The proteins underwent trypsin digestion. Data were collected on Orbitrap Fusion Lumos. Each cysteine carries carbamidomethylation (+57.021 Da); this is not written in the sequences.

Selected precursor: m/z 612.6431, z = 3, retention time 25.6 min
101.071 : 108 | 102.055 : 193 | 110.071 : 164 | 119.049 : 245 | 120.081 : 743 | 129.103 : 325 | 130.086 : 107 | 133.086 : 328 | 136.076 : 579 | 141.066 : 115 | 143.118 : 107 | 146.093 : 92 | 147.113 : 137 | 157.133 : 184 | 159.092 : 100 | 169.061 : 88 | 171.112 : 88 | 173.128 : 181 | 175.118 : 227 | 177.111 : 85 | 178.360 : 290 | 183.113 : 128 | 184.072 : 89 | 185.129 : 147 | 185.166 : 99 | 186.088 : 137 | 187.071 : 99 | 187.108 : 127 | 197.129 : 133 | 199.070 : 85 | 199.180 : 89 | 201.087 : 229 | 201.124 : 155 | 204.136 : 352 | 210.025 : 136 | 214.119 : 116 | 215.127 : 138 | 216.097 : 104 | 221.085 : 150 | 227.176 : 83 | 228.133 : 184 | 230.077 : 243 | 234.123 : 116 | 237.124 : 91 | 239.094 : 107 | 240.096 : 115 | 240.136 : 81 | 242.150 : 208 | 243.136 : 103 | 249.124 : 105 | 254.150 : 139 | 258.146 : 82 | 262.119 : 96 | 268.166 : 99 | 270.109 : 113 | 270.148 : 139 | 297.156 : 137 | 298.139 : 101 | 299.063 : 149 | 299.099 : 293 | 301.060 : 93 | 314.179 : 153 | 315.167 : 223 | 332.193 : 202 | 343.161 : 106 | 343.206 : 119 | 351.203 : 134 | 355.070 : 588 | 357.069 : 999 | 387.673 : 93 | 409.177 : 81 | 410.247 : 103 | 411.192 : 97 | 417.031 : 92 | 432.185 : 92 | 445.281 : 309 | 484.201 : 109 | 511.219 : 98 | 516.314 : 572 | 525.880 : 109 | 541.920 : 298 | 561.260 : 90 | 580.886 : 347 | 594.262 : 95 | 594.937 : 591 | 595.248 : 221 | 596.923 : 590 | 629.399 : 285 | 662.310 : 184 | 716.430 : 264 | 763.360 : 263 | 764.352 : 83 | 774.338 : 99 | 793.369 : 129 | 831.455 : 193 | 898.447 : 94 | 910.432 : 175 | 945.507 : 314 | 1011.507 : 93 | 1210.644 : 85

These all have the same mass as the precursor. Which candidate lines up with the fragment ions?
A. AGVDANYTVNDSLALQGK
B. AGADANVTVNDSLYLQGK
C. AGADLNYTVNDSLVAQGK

A

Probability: 99%
Labelled peaks:
- 147.113: y1+
- 204.136: y2+
- 332.193: y3+
- 445.281: y4+
- 516.314: y5+
- 629.399: y6+
- 716.430: y7+
- 831.455: y8+
- 945.507: y9+
- 228.133: b3+
- 343.161: b4+
- 129.103: y1-H2O+
- 130.086: y1-NH3+
- 187.108: y2-NH3+
- 315.167: y3-NH3+
- 511.219: b6-NH3+
- 774.338: b8-H2O+
- 101.071: a2+
- 136.076: imm(Y)